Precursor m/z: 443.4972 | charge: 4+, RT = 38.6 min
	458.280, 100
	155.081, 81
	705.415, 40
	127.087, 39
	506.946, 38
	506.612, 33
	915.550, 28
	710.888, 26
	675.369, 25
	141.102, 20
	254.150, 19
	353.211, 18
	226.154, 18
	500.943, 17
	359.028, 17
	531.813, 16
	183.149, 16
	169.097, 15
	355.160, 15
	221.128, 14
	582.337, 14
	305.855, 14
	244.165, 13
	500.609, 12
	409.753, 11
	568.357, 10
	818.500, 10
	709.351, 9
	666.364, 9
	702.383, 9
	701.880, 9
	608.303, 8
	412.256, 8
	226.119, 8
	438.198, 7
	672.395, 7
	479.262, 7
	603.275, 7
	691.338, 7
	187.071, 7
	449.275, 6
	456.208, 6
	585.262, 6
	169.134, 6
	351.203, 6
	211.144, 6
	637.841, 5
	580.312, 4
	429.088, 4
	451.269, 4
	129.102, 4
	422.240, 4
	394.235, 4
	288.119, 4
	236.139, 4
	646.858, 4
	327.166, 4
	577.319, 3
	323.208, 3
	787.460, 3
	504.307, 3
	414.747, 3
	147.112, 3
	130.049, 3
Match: GPVPAGETFPIHRPAPK
Chance of being right: 98%
PTMs: none
Formula: C82H127N23O21
Precursor error: +1.1 ppm
Bonds covered: 14 of 16
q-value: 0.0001
Residues the ladder does not order: G1-P2, P14-A15
Fragment ions: a2 (127.087), y1-H2O (129.102), int PA-CO (141.102), y1 (147.112), b2 (155.081), int PA (169.097), int PI-CO (183.149), int GE (187.071), int PI (211.144), int PAG (226.119), a3 (226.154), b3-H2O (236.139), y2 (244.165), b3 (254.150), int GET (288.119), y8^3 (305.855), a4 (323.208), b4 (351.203), y6^2 (353.211), int PAGE (355.160), y7^2 (409.753), y4 (412.256), b5 (422.240), a6 (451.269), int PAGET (456.208), y8^2 (458.280), b6 (479.262), int PIHR (504.307), y14^3 (506.612), y14^3+i (506.946), y9^2 (531.813), y5 (568.357), a7 (580.312), y10^2 (582.337), int PAGETF (603.275), b7 (608.303), y11^2 (646.858), y12-H2O^2 (666.364), int PIHRPA (672.395), y12^2 (675.369), b8-H2O (691.338), y13-H2O^2 (701.880), y13-H2O^2+i (702.383), y6 (705.415), b8 (709.351), y13^2 (710.888), y7 (818.500), y8 (915.550)

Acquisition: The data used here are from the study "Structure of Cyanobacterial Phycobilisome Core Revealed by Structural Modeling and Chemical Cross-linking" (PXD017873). The specimen is from Synechocystis sp. PCC 6803 substr. GT-S. Conditions of this sample: treatment: BS3 chemical cross-linking. Proteolysis was carried out with trypsin. The experiment used Q Exactive HF as its mass spectrometer.